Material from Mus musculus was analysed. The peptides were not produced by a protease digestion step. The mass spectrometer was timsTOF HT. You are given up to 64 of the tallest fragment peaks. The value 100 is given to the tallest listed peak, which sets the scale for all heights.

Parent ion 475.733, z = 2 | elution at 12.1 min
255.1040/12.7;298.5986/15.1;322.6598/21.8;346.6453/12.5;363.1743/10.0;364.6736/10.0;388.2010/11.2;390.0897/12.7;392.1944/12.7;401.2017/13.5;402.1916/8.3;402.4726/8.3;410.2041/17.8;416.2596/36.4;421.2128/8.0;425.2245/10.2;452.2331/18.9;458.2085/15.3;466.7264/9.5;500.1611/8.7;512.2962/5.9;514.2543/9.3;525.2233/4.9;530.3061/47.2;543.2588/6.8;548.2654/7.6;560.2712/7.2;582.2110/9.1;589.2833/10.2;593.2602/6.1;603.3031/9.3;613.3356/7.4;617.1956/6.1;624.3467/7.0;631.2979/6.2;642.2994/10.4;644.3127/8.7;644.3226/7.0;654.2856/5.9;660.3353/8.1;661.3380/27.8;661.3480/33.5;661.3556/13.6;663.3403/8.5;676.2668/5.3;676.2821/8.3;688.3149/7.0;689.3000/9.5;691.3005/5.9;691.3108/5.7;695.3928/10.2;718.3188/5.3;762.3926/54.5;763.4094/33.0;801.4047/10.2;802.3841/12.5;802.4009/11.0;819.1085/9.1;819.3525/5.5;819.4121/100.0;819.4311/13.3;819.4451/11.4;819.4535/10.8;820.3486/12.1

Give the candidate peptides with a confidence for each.
* MGTMNRQL: firm

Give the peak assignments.
y5-NH3^2+: 322.6598
y7-H2O^2+: 401.2017
internal MNR: 402.1916
y7^2+: 410.2041
y3: 416.2596
prec-H2O^2+: 466.7264
y4-H2O: 512.2962
y4: 530.3061
y5-NH3: 644.3226
y5: 661.3480
b6: 691.3005
y6: 762.3926
y7-H2O: 801.4047
y7-NH3: 802.3841
b7: 819.3525
y7: 819.4121

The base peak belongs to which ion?
m/z: 819.4121 | Ion: y7 | Description: the last 7 residues (GTMNRQL), charge 1+

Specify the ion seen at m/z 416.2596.
m/z 416.2596 = y3; the last 3 residues (RQL), charge 1+.

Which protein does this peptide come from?
Charged multivesicular body protein 2a (Chmp2a, Q9DB34), residues 110 to 117.